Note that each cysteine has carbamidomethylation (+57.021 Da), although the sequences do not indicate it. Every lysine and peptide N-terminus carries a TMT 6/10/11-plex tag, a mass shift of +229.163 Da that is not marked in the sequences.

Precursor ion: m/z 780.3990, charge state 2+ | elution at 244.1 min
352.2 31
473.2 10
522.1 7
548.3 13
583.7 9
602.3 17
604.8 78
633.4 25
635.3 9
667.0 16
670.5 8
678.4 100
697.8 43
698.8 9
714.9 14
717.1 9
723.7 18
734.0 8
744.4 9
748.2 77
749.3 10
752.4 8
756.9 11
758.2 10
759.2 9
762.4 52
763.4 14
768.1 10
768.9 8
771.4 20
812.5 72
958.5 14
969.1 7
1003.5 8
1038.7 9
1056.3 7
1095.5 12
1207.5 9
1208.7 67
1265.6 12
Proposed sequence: GGEEPLPEGLFW
ID confidence: high, 99%
Modified residues: only the fixed ones
Chemical formula: C71[13C]4H107N14[15N]O21
Monoisotopic mass: 1558.7870 Da
Mass error: -2.3 ppm
Specificity: one end was not made by the enzyme
Stretches of unproven order: G1-E3, P5-L6, P7-E8, F11-W12
Fragment matches: {"352.2": "y2", "473.2": "b3", "522.1": "y4", "602.3": "b4", "633.4": "y5-H2O", "748.2": "y6", "749.3": "y6 13C", "771.4": "precursor-H2O++", "812.5": "b6", "958.5": "y8", "1095.5": "b9", "1208.7": "b10"}

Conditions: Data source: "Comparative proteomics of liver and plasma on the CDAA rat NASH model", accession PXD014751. Sample species: Rattus norvegicus. Sample details: strain: Han Wistar (RjHan:WI); time: 12 weeks on diet; diet: CDAA and CSAA animals mixed in one TMT plex. The protease here was trypsin. Data were collected with CID fragmentation on Orbitrap Fusion Lumos. MS2 resolution: low (0.5 m/z tolerance).